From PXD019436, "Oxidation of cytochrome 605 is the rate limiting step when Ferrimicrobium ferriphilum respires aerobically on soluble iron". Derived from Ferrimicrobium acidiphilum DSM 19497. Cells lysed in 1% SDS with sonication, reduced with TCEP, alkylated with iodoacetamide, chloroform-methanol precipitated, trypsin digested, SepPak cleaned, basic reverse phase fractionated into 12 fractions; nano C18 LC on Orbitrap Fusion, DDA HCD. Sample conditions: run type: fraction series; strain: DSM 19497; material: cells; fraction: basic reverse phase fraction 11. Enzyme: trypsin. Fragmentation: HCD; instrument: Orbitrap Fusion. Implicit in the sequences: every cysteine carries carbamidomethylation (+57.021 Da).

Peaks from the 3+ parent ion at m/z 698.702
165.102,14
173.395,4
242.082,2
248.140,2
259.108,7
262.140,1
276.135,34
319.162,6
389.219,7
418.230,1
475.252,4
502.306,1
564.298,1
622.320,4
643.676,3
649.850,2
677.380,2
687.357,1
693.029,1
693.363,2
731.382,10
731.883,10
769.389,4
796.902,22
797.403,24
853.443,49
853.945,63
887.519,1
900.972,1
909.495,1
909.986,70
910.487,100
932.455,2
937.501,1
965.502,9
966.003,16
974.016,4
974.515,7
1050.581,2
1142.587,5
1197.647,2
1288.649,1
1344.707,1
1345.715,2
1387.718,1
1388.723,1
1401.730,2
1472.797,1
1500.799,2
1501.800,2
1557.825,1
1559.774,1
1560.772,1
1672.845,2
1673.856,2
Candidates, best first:
- FQILMYRPLYFFGVGN(+0.98)K [99%]
Chemical formula: C103H148N22O23S; Monoisotopic mass: 2093.0808 Da; Intensity explained: 85%; Cleavages seen: 14 of 16; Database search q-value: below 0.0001; Taxon: Ferrimicrobium acidiphilum; Neutral mass: 2093.084 Da; Order not shown by the fragments: P8-L9, N16-K17
Matched peaks: y15++ iso1 (910.487), y15++ (909.986), y14++ iso1 (853.945), y14++ (853.443), b2 (276.135), y13++ iso1 (797.403), y13++ (796.902), y12++ iso1 (731.883), y12++ (731.382), b3 (389.219), y16++ iso1 (974.515), b2-NH3 (259.108), y3 (319.162), y10 (1142.587), y16++ (974.016), y5 (475.252), y6 (622.320), y7 (769.389), y8 (932.455), prec-NH3+++ iso1 (693.363), y11++ (649.850), a2 (248.140), y4 (418.230), y2 (262.140), b4 (502.306), prec-NH3+++ (693.029), internal LMYR (564.298)